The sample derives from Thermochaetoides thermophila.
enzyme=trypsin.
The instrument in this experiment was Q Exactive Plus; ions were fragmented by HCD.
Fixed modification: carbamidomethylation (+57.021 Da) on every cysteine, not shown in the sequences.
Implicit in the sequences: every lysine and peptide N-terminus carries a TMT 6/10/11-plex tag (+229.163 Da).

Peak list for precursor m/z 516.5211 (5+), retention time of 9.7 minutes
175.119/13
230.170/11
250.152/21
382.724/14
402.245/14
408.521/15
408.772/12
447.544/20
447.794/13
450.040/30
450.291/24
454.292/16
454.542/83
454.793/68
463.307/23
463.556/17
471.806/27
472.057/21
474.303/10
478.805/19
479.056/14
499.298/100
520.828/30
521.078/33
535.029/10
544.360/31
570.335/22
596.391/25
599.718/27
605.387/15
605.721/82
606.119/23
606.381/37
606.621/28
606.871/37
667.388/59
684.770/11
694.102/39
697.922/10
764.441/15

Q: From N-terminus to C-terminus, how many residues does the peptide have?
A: The peptide has 15 residues.

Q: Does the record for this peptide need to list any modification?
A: Nope.

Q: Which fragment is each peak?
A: y1 175.12; y3 402.25; y4 499.30; y4^2+ 250.15; y5 570.34; y6 667.39; y7 764.44; y7^2+ 382.72; b6^3+ 544.36; b8^3+ 605.72; b11^3+ 694.10; intact tag 230.17

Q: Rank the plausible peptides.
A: KKEEAKPSPPAPVQR
Confidence: 99%

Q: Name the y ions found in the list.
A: y1, y3, y4, y5, y6 and y7.